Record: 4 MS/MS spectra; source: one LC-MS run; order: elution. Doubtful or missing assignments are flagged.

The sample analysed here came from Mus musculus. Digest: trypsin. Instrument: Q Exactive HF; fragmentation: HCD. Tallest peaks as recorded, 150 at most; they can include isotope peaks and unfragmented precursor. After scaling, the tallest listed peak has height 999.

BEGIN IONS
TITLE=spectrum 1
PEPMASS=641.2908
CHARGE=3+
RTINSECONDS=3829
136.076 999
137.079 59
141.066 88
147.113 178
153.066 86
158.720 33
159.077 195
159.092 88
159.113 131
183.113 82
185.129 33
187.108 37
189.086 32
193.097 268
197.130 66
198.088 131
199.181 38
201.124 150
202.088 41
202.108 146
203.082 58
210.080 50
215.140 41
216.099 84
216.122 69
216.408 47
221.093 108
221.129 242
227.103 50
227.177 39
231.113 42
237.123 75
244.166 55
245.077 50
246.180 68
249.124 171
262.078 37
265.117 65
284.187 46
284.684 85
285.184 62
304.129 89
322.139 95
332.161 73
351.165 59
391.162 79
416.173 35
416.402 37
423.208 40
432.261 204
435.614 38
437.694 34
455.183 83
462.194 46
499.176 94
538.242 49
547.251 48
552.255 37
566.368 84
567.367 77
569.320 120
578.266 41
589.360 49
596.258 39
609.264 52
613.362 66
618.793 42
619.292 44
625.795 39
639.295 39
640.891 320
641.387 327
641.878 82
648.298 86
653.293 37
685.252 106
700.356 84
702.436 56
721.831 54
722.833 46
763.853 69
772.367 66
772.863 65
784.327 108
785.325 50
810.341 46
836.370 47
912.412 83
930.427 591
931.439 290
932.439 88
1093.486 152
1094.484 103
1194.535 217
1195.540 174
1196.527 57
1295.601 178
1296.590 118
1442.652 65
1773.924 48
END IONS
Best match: no peptide assigned

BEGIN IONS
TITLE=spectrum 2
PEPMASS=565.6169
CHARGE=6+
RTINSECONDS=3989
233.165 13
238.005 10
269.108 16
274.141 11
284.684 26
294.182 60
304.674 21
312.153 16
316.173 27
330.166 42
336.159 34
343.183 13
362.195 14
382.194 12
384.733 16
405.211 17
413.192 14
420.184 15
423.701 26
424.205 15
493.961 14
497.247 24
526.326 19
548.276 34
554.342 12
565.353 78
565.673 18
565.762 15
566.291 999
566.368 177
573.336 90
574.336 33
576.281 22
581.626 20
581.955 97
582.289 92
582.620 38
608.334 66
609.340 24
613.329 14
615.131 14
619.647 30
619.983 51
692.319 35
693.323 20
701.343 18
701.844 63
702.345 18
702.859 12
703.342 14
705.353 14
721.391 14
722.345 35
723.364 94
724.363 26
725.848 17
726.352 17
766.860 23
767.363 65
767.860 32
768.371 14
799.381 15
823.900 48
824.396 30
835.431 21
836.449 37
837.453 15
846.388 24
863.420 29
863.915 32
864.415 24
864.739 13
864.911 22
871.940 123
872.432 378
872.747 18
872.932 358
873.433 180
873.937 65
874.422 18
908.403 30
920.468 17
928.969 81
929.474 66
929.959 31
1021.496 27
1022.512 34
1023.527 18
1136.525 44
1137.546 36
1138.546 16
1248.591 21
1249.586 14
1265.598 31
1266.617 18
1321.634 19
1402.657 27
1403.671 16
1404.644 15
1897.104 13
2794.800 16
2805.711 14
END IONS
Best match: (+26.02)-EEQINSTFRSVSELPIMHQDWLNGKEFK
Certainty: less likely, 30%
Lower-ranked matches: other [more likely than not, 70%]
Interpreted peaks:
int. SVS	274.141
y2	294.182
y5 2+	304.674
int. SEL-H2O	312.153
int. SEL	330.166
y3-H2O	405.211
y14 3+	581.626
y5	608.334
y5 13C	609.340
y11 2+	701.343
y6-NH3	705.353
y12 2+	766.860
b13 2+	767.363
b13 2+ 13C	767.860
b14 2+	823.900
b14 2+ 13C	824.396
b15-H2O 2+	863.420
b15-H2O 2+ 13C	863.915
b15-H2O 2+ 13C2	864.415
b15-H2O 2+ 13C3	864.911
y14 2+	871.940
b15 2+	872.432
b15 2+ 13C	872.932
b15 2+ 13C2	873.433
b15 2+ 13C3	873.937
b16-NH3 2+	920.468
b16 2+	928.969
b16 2+ 13C	929.474
b12	1404.644

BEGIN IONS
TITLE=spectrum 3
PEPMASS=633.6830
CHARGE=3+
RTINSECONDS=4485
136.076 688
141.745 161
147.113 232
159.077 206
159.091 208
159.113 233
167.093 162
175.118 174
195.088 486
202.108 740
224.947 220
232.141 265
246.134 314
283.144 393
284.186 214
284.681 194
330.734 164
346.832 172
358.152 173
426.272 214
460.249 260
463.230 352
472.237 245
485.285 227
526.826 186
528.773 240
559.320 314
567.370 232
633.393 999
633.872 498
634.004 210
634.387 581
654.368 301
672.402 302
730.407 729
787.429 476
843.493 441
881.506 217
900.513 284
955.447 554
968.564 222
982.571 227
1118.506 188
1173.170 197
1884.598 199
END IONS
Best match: GHYTIGKEIIDLVLD(+57.02)R
Certainty: more likely than not, 70%
Lower-ranked matches: other [less likely, 30%]
Interpreted peaks:
immonium Y	136.076
a2	167.093
y1	175.118
b2	195.088
b3	358.152
y3	460.249
y4	559.320
y5	672.402
y6	787.429
y7	900.513

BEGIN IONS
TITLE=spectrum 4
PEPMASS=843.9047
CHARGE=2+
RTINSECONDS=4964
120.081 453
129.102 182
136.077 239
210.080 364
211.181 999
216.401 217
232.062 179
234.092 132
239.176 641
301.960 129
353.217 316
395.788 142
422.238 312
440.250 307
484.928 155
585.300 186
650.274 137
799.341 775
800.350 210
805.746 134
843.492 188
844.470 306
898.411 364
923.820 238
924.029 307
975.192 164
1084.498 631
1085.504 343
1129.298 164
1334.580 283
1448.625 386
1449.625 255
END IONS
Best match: (+26.02)-VLNSYWVGEDSTYK
Certainty: less likely, 35%
Lower-ranked matches: other [more likely than not, 65%]
Interpreted peaks:
y1-H2O	129.102
immonium Y	136.077
a2	211.181
b2	239.176
b3	353.217
b4-H2O	422.238
b4	440.250
b5-H2O	585.300
y7	799.341
y7 13C	800.350
y8	898.411
y9	1084.498
y9 13C	1085.504
y11	1334.580
y12	1448.625
y12 13C	1449.625